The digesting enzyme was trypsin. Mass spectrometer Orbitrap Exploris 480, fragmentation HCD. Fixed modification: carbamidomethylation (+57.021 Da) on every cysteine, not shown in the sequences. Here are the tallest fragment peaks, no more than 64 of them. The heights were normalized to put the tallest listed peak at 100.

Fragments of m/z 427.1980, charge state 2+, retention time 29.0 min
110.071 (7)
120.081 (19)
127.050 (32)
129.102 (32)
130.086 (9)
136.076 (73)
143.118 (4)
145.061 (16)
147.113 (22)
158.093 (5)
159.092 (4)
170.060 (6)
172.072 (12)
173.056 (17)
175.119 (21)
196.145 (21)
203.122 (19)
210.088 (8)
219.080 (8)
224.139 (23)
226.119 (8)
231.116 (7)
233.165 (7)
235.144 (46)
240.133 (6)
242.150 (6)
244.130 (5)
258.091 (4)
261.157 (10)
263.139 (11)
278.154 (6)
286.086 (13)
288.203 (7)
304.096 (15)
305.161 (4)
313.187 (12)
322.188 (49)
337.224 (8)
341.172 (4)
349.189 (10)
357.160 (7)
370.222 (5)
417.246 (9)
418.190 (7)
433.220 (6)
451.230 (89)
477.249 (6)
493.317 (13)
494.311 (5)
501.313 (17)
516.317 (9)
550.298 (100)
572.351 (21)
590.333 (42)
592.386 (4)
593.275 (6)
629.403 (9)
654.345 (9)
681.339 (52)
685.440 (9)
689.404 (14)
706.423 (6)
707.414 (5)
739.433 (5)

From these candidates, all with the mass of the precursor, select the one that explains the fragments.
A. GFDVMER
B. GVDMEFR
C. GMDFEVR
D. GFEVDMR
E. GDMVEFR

GDMVEFR, labeled E.

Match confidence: 98%
Matched peaks: y1 175.119, y2 322.188, y3 451.230, y4 550.298, y5 681.339, y5 2+ 341.172, b2 173.056, b3 304.096, y1-NH3 158.093, y2-NH3 305.161, y3-H2O 433.220, b3-H2O 286.086, a2 145.061, precursor-H2O 2+ 418.190, imm. F 120.081